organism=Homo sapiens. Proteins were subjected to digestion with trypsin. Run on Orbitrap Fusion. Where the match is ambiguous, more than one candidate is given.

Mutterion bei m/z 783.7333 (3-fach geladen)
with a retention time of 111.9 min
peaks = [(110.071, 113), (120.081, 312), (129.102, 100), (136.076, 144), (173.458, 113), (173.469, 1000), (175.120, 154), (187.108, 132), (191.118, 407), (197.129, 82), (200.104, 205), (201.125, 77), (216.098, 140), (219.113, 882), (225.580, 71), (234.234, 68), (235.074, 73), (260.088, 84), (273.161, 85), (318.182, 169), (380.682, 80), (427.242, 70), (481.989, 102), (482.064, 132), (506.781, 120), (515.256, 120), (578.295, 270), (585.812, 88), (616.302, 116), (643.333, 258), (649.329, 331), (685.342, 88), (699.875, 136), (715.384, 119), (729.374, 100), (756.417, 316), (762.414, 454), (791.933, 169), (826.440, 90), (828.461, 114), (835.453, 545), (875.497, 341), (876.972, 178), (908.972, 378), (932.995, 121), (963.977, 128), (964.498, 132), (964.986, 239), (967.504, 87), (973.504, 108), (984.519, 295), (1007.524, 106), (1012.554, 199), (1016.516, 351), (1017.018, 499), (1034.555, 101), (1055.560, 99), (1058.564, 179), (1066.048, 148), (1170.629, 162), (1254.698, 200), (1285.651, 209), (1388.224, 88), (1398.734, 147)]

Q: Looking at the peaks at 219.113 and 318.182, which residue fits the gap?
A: Subtraction gives 99.069, which matches the residue mass of valine (V) (99.068).

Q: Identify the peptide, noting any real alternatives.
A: FAVSQM[Oxidation]SALLDSAHLLASSTQR (prob. 99%)

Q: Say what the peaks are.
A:
immonium H: 110.071
immonium F: 120.081
y1: 175.120
int(VS): 187.108
a2: 191.118
int(SQ): 216.098
b2: 219.113
int(M[Oxidation]S): 235.074
b3: 318.182
y9(2+): 506.781
b5-18: 515.256
y5: 578.295
y11(2+): 585.812
y12(2+): 643.333
y6: 649.329
y13(2+): 699.875
y14(2+): 756.417
y7: 762.414
y15(2+): 791.933
y16-18(2+): 826.440
y16(2+): 835.453
y8: 875.497
y17-64(2+): 876.972
y17(2+): 908.972
y18-18(2+): 963.977
b19-18(2+): 964.498
b19-17(2+): 964.986
b19(2+): 973.504
y19-64(2+): 984.519
y19-18(2+): 1007.524
y9: 1012.554
y19(2+): 1016.516
y19(2+)+i: 1017.018
y20(2+): 1066.048
y11: 1170.629
y12: 1285.651
y13: 1398.734

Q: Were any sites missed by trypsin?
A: Zero.

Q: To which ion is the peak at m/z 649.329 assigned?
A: m/z 649.329, ion y6, the last 6 residues (ASSTQR), charge 1+.

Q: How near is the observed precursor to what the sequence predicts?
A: The calculated m/z is 783.7338, so the error is -0.6 ppm.